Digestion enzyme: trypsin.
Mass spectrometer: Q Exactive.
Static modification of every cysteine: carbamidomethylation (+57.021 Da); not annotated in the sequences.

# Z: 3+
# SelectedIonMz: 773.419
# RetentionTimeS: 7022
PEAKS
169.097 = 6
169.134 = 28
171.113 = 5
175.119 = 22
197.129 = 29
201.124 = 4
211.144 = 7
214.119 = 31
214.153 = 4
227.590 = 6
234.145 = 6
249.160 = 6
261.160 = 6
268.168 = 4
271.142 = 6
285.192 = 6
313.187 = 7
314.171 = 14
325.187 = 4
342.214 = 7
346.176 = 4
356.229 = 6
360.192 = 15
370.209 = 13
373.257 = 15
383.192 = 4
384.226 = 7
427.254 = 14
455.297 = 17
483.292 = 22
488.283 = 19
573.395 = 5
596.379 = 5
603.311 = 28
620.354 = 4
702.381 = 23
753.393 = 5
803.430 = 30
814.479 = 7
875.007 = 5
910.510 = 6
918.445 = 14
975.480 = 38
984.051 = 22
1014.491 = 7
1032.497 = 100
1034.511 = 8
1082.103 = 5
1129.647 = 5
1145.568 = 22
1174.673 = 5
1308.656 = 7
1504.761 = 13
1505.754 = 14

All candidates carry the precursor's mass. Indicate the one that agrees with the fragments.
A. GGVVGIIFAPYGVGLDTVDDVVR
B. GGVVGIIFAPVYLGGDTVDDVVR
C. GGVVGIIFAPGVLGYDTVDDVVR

Best fit: B

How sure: confident
Assigned peaks: y10 1032.497, y9 975.480, b3 214.119, y7 803.430, internal PV 197.129, y5 603.311, internal PV-CO 169.134, y6 702.381, y11 1145.568, y1 175.119, b6 483.292, y4 488.283, a6 455.297, y3 373.257, internal PVY 360.192, y14 iso1 1505.754, y8 918.445, internal DVV 314.171, b5 370.209, y14 1504.761, a5 342.214, b4 313.187, y12 1308.656, b9 814.479, y10-H2O 1014.491, internal IF 261.160, a4 285.192, internal AP 169.097, y3-NH3 356.229, b7 596.379, internal GI 171.113, internal APV 268.168, internal TV 201.124